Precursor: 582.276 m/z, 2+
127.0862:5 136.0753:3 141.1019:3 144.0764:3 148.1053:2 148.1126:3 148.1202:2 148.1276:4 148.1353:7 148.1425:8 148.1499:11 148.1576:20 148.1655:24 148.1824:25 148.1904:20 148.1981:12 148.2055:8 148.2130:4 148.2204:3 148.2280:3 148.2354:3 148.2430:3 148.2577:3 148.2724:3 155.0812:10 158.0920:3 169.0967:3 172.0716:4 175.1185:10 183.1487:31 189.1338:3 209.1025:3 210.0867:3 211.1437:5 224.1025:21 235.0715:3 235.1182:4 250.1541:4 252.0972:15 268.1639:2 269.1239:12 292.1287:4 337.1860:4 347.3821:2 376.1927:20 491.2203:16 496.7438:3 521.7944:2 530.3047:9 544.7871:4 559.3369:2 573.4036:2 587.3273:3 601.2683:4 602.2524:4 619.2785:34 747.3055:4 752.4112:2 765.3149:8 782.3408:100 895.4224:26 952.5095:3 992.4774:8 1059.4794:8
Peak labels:
127.0862  internal-GP-CO
136.0753  immonium Y
144.0764  a2
155.0812  internal-GP
158.0920  y1-NH3
172.0716  b2
175.1185  y1
183.1487  internal-PI-CO
211.1437  internal-PI
252.0972  b3-NH3
268.1639  internal-GPI
269.1239  b3
292.1287  internal-YQ
376.1927  y3
491.2203  y4
496.7438  y8²⁺
601.2683  y5-H2O
602.2524  y5-NH3
619.2785  y5
765.3149  y6-NH3
782.3408  y6
895.4224  y7
992.4774  y8
Interpretation: NGPIYQDNSR
Posterior probability: 99%
PTMs: none
Molecular formula: C48H74N16O18
Explained intensity: 56%
Bonds covered: 7 of 9
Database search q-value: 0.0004
Order taken from the database: N1-G2, N8-S9

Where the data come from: The proteins were cleaved with trypsin. Note that the instrument was Orbitrap Fusion.